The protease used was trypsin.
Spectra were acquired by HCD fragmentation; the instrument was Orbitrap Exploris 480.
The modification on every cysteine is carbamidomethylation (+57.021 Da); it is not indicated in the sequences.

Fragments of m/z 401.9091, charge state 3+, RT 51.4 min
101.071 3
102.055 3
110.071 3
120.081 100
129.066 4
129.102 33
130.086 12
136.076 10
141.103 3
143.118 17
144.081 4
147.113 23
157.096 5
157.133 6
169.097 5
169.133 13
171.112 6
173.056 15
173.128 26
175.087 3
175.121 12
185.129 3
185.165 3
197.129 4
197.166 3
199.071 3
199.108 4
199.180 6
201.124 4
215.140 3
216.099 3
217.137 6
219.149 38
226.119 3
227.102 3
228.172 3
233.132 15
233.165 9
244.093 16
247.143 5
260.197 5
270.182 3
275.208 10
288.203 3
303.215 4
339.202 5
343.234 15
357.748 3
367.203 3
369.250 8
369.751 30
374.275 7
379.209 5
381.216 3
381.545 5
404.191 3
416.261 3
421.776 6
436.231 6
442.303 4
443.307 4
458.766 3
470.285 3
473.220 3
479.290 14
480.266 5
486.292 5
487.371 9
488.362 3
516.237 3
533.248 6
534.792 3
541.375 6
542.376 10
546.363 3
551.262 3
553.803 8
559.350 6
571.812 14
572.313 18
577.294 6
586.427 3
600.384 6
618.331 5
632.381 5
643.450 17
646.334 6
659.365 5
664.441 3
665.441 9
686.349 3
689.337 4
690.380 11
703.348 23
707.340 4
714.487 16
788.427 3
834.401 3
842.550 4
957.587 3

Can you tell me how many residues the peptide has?
The peptide has 12 residues.

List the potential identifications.
FVDGAAGVLVKK
Chance of being right: 99%

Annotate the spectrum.
120.081 (imm F) | 129.102 (y1-H2O) | 130.086 (y1-NH3) | 147.113 (y1) | 219.149 (a2) | 244.093 (int(DGA)) | 247.143 (b2) | 270.182 (int(GVL)) | 275.208 (y2) | 357.748 (y7++) | 369.250 (int(GVLV)) | 374.275 (y3) | 421.776 (y9++) | 470.285 (y10-H2O++) | 479.290 (y10++) | 586.427 (y5) | 643.450 (y6) | 714.487 (y7) | 842.550 (y9)